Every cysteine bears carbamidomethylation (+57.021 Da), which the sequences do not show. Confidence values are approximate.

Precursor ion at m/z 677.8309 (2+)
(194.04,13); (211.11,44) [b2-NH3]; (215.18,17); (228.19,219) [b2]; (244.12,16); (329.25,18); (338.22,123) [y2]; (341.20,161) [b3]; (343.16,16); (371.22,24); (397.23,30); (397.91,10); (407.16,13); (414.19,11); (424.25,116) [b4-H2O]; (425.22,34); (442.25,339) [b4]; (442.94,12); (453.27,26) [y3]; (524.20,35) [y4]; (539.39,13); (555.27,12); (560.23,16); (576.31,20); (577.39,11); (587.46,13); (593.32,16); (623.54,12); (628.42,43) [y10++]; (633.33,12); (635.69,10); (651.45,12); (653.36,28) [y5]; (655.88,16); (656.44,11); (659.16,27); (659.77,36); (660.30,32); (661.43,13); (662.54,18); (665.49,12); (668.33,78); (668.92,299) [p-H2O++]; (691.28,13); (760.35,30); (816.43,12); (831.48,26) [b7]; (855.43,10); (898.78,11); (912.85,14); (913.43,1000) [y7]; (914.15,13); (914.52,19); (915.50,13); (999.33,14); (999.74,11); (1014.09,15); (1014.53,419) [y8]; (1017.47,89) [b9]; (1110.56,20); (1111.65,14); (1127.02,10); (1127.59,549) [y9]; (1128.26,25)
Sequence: VQLTPYEADYR (high)
Share of listed intensity explained: 81% | Bonds covered: 8 of 10 | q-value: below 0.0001 | Protein match: Kinesin motor domain-containing protein (AB1Y20_009661, A0AB34K2N5) | Protein positions: 1155-1165 | Measured neutral mass: 1353.647 Da | Order not shown by the fragments: P5-Y6, Y10-R11

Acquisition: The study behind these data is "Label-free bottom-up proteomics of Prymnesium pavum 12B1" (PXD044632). Material from Prymnesium parvum was analysed. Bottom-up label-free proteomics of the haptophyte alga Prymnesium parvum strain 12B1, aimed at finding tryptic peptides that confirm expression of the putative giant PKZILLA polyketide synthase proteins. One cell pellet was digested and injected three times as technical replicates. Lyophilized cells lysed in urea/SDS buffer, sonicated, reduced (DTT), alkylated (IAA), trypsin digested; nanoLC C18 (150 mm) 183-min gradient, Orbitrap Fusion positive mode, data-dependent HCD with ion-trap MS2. Enzyme used for proteolysis: trypsin. Fragment spectra were generated by CID and measured on Orbitrap Fusion. Expect fragment mass errors of up to 0.5 m/z.